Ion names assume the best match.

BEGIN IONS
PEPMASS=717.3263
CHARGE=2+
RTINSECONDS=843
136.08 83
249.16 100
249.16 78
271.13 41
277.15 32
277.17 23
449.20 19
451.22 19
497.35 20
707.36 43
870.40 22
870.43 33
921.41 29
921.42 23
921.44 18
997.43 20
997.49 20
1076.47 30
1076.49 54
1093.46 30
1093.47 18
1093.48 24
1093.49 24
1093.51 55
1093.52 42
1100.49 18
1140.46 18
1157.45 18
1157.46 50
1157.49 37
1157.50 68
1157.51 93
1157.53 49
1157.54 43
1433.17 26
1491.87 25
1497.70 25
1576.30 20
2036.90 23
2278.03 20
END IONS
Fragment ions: immonium Y 136.08 | a2 249.16 | b2 277.15 | b4 449.20 | y6 707.36 | y7 870.40 | y8-64 921.44 | y10-64 1093.49 | y9 1100.49 | y10-17 1140.46 | y10 1157.49
Top candidate: YLGDDYVRAM[+15.9949]TN
How sure: 90%
Molecular formula: C61H92N16O22S | Calculated monoisotopic mass: 1432.6293 Da | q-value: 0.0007 | Protein's organism: Bos taurus | Measured neutral mass: 1432.638 Da

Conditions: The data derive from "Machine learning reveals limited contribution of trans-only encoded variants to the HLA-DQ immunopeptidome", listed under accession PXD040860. This one is from Homo sapiens. Sample conditions: run type: fraction series; strain: IHW09075; material: HLA-homozygous B lymphoblastoid cells; medium: RPMI with 15% fetal bovine serum and sodium pyruvate; extract: HLA-DQ-bound peptides (SPVL3 antibody affinity eluate); fraction: RP-HPLC fraction 21. The experiment did not involve protease digestion of the sample. Measured on TripleTOF 5600.